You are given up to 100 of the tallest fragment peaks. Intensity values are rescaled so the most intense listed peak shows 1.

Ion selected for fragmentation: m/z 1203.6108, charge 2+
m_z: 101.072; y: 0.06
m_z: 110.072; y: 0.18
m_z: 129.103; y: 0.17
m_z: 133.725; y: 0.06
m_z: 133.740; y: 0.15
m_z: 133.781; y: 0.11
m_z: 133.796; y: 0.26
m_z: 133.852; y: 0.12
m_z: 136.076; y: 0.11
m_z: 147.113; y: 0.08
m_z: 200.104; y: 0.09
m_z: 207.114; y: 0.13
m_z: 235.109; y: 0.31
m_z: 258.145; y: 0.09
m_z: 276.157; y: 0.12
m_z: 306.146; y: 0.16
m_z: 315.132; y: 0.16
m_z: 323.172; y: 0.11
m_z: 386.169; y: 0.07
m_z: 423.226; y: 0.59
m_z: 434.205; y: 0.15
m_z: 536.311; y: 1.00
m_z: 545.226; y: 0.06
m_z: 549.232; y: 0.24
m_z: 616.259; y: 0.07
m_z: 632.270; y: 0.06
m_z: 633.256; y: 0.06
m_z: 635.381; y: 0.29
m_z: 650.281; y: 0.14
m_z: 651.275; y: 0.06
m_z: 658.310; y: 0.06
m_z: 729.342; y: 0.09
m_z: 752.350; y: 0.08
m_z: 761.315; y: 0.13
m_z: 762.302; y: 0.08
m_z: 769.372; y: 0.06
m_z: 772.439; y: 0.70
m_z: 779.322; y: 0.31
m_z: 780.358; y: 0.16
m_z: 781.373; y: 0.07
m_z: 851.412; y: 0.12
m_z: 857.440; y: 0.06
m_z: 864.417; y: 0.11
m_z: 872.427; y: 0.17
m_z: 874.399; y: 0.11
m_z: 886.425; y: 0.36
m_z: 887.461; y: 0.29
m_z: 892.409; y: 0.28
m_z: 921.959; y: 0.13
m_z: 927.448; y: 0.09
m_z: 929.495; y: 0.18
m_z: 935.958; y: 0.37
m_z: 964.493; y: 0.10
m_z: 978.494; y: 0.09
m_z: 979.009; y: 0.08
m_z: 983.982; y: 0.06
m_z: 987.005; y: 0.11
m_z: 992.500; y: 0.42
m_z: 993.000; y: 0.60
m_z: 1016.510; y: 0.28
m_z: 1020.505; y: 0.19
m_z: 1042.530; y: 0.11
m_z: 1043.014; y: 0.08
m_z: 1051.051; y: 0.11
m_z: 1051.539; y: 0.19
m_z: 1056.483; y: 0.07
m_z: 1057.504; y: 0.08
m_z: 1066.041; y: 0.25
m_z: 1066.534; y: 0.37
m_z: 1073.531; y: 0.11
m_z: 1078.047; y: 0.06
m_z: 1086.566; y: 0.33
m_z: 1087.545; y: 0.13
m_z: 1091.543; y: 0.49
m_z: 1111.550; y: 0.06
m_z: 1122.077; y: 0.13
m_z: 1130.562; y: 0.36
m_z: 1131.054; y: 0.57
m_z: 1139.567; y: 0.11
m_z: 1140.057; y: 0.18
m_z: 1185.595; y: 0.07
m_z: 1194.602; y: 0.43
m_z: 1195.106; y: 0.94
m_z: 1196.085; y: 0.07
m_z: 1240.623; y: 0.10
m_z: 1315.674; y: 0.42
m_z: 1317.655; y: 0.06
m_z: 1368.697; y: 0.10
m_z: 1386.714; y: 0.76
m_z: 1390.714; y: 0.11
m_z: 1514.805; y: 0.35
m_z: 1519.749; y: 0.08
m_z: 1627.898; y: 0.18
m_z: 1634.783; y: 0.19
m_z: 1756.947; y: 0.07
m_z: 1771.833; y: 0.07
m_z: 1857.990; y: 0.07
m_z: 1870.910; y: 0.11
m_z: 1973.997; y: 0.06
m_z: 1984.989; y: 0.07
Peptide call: YAAQDTELKALWEDHVLFEK
Est. probability: 99%
Other possibilities: none close
Formula: C111H164N26O34; Monoisotopic mass: 2405.1903 Da; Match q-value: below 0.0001; Protein: DUF465 domain-containing protein (DVU_1375, Q72CA8); Position in protein: 12-31; Residues the ladder does not order: L11-W12
Annotation: 536.311 [y4] | 1195.106 [p-NH3++] | 1386.714 [y11] | 772.439 [y6] | 993.000 [b17++ M+1] | 423.226 [y3] | 1131.054 [b19++ M+1] | 1091.543 [b10] | 1194.602 [p-H2O++] | 1315.674 [y10] | 992.500 [b17++] | 935.958 [b16++] | 1066.534 [b18++ M+1] | 886.425 [b15++] | 1130.562 [b19++] | 1514.805 [y12] | 1086.566 [y18++] | 779.322 [b7] | 235.109 [b2] | 887.461 [y7] | 635.381 [y5] | 892.409 [b8] | 1016.510 [y8] | 1066.041 [b18++] | 549.232 [b5] | 1634.783 [b14] | 1020.505 [b9] | 1627.898 [y13] | 110.072 [imm(H)] | 929.495 [y15++] | 129.103 [y1-H2O] | 306.146 [b3] | 315.132 [AQD internal] | 434.205 [b4] | 650.281 [b6] | 761.315 [b7-H2O] | 207.114 [a2] | 1122.077 [y19++] | 276.157 [y2] | 1390.714 [b12] | 1073.531 [b10-H2O] | 864.417 [a8] | 136.076 [imm(Y)] | 987.005 [y16++] | 1042.530 [y17-NH3++] | 1051.051 [y17++] | 1870.910 [b16] | 874.399 [b8-H2O] | 1368.697 [y11-H2O] | 927.448 [b16-NH3++] | 258.145 [y2-H2O] | 978.494 [y16-NH3++] | 200.104 [AQ internal] | 147.113 [y1] | 1519.749 [b13] | 762.302 [b7-NH3] | 1756.947 [y14] | 1857.990 [y15] | 386.169 [AAQD internal] | 1771.833 [b15] | 1078.047 [y18-NH3++] | 633.256 [b6-NH3] | 632.270 [b6-H2O] | 101.072 [imm(Q)] | 983.982 [b17-NH3++]

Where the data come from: Organisms in this study: Nitratidesulfovibrio vulgaris str. Hildenborough and Methanococcus maripaludis S2. Enzymatic digestion was performed using trypsin. Mass spectrometer Orbitrap Exploris 480, fragmentation HCD.